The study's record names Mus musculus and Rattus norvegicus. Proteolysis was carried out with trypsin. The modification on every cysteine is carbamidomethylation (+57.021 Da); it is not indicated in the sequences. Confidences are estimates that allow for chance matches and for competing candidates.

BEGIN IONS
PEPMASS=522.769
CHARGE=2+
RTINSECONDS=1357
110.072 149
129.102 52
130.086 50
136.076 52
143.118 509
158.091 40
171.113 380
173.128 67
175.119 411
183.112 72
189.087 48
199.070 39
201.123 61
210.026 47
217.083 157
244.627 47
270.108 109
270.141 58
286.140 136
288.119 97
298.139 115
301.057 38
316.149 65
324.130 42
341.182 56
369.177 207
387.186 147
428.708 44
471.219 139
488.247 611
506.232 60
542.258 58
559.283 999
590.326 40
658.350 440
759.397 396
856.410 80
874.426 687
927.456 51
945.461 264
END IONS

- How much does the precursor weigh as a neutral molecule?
  1043.523 Da, the result of (m/z minus 1.00728) times 2.

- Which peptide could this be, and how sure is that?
  VADTVAPTDR (99%)

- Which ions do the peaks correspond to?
  143.12  a2
158.09  y1-NH3
171.11  b2
173.13  int(TV-CO)
175.12  y1
183.11  int(TV-H2O)
189.09  int(DT-CO)
199.07  int(DT-H2O)
201.12  int(TV)
217.08  int(DT)
270.11  int(ADT-H2O)
286.14  b3
288.12  int(ADT)
298.14  int(DTV-H2O)
316.15  int(DTV)
369.18  b4-H2O
387.19  b4
428.71  y8-H2O++
471.22  y4-NH3
488.25  y4
542.26  y5-NH3
559.28  y5
658.35  y6
759.40  y7
856.41  y8-H2O
874.43  y8
927.46  y9-H2O
945.46  y9